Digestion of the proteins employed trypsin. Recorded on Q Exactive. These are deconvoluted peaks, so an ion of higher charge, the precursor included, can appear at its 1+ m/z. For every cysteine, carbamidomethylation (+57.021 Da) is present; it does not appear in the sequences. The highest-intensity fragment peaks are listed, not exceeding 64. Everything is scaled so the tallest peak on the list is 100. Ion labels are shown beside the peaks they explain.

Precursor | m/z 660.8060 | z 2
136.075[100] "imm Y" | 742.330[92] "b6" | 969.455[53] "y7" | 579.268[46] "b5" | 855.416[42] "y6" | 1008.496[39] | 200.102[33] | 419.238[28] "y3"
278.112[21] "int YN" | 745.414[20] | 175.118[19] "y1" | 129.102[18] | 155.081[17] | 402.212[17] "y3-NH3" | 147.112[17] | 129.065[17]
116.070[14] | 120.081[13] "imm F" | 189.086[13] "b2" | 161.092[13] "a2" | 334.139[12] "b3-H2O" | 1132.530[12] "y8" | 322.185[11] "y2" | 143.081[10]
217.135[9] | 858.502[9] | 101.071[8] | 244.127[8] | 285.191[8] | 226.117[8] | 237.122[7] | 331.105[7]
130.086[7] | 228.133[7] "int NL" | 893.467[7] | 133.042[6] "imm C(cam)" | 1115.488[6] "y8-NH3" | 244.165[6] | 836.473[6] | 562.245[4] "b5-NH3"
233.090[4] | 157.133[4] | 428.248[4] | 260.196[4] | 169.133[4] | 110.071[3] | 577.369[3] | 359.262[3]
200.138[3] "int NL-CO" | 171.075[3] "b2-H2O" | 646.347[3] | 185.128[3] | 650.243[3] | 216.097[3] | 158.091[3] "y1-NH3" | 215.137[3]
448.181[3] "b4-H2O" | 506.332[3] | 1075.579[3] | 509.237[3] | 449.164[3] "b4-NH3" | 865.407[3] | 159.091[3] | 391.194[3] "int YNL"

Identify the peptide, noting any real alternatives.
STYNLYCPFR [almost certain, 99%]

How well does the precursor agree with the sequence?
Computed m/z 660.8057, giving +0.4 ppm error.